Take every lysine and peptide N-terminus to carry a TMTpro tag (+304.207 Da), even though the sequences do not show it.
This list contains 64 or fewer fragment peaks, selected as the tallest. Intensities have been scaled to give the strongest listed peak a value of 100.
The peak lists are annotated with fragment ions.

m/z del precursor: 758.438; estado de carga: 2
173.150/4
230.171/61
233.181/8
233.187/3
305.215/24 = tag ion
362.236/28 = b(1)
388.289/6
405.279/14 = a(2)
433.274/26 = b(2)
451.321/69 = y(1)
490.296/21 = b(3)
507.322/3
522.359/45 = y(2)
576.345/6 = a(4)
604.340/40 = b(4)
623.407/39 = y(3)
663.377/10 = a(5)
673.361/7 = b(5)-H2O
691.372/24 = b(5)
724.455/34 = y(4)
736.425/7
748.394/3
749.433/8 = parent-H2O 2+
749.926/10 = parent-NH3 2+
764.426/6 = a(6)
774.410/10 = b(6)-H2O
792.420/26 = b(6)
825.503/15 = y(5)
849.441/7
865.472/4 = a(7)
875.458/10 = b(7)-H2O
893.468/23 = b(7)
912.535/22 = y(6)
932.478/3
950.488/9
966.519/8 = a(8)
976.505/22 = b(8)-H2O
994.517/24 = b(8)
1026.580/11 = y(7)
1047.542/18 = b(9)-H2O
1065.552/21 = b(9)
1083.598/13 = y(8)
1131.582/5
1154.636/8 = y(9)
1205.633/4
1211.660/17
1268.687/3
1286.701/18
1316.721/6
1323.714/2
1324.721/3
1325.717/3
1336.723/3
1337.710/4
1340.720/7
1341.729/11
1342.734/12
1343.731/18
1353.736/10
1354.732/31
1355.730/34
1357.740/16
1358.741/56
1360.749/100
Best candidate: GAGNSTTTAK [99%]
Chemical formula: C51[13C]14H112N14[15N]4O22
Calculated monoisotopic mass: 1514.8550 Da
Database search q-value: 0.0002
Species: Mus musculus
Precursor neutral mass: 1514.861 Da

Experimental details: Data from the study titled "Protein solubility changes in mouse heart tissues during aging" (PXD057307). The sample is from Mus musculus. The study examines how protein solubility changes in mouse heart tissue with aging, profiling soluble and insoluble protein fractions. Samples from different ages were labeled with 18-plex TMT, pooled and fractionated, so each run holds all conditions. Conditions of this sample: material: heart tissue; fraction: 31. Proteins were cut into peptides with trypsin. Acquired on Q Exactive HF with HCD.